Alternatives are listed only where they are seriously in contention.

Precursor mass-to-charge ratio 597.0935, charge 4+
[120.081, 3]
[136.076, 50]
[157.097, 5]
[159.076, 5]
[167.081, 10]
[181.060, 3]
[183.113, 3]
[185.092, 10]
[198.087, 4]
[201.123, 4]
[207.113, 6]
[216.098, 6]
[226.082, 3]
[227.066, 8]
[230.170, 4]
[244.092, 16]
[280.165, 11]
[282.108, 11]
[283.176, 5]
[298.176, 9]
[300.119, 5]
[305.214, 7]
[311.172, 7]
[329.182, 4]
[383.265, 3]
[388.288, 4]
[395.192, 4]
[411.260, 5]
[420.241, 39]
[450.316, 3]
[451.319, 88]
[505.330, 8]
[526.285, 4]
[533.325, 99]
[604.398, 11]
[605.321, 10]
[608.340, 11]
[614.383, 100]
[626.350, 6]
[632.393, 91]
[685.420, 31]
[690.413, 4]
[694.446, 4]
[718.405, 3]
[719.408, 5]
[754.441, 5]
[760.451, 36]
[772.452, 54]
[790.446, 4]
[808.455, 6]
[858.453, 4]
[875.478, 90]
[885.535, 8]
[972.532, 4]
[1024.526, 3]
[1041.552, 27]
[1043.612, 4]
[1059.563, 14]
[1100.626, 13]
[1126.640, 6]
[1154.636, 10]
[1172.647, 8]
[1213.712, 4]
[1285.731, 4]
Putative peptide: [TMTpro]-DLVQDPSLLGGTISAYK[TMTpro]
Posterior probability: 99%
PTMs: a TMTpro tag on the N-terminus and a TMTpro tag on K17
Elemental formula: C95[13C]14H179N21[15N]4O33
Theoretical neutral mass: 2384.3448 Da
Explained intensity: 88%
Protein: Gephyrin (Gphn, Q03555)
Location: 41-57
Neutral mass: 2384.345 Da
Fragment matches: 136.076 = immonium Y; 157.097 = int(PS-CO); 159.076 = int(GT); 167.081 = int(PS-H2O); 183.113 = int(SL-H2O); 185.092 = int(PS); 198.087 = int(GGT-H2O); 201.123 = int(SL); 216.098 = int(GGT); 244.092 = int(QD); 280.165 = int(PSL-H2O); 282.108 = int(DPS-H2O); 298.176 = int(PSL); 300.119 = int(DPS); 305.214 = tag ion; 329.182 = int(LGGT); 411.260 = int(PSLL); 420.241 = b1; 451.319 = y1; 505.330 = a2; 533.325 = b2; 604.398 = a3; 614.383 = y2; 632.393 = b3; 685.420 = y3; 754.441 = y4-H2O; 760.451 = b4; 772.452 = y4; 858.453 = b5-NH3; 875.478 = b5; 885.535 = y5; 972.532 = b6; 1041.552 = b7-H2O; 1043.612 = y7; 1059.563 = b7; 1100.626 = y8; 1154.636 = b8-H2O; 1172.647 = b8; 1213.712 = y9; 1285.731 = b9

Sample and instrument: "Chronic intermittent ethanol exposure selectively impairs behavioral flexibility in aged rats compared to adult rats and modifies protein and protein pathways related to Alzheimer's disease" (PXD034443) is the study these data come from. Sample from Rattus norvegicus. Experimental condition: material: hippocampus; time: aged (70 weeks old at start); tmt mix: ethanol gavage and water gavage rats; fraction: 17. enzyme=trypsin. The spectra were recorded on Q Exactive HF.